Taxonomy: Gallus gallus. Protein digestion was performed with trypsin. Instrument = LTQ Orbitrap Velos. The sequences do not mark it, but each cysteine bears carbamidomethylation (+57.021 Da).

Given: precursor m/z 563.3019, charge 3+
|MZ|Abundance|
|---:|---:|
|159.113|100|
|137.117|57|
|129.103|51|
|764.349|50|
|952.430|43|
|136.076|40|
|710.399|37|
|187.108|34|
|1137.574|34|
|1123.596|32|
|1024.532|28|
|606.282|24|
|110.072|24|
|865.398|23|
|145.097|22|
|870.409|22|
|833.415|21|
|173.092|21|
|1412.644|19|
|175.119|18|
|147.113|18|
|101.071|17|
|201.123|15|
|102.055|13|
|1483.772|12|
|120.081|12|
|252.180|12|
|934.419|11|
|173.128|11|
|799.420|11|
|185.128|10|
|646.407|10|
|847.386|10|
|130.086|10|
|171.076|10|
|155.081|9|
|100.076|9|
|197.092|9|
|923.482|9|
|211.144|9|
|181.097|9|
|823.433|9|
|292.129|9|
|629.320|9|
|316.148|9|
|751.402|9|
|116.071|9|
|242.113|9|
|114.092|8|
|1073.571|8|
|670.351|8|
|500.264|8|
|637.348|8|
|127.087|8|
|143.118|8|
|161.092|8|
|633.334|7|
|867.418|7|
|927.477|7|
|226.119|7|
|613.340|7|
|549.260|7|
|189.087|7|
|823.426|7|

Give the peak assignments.
- 252.180: y2 +PK(+8)
- 500.264: y4 +TM(ox)
- 613.340: y5 +L
- 710.399: y6 +P
- 1137.574: y10
- 637.348: y11²⁺ +K(+8)
- 751.402: y13²⁺ +EV
- 187.108: b2 +SV
- 316.148: b3 +E
- 137.117: y1-H2O
- 1073.571: y10-CH4SO
- 1483.772: y13-H2O
- 833.415: b8-NH3
- 159.113: a2
- 101.071: immonium Q
- 102.055: immonium E

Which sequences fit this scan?
SVEVK(+8)PSDQPLTM(ox)PK(+8) 0.99

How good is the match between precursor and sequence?
Calculated m/z: 563.3017; error: +0.3 ppm.

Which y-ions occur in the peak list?
y2, y4, y5, y6, y10, y11 and y13.

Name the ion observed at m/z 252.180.
The peak at m/z 252.180 belongs to y2, i.e. the last 2 residues (PK), charge 1+.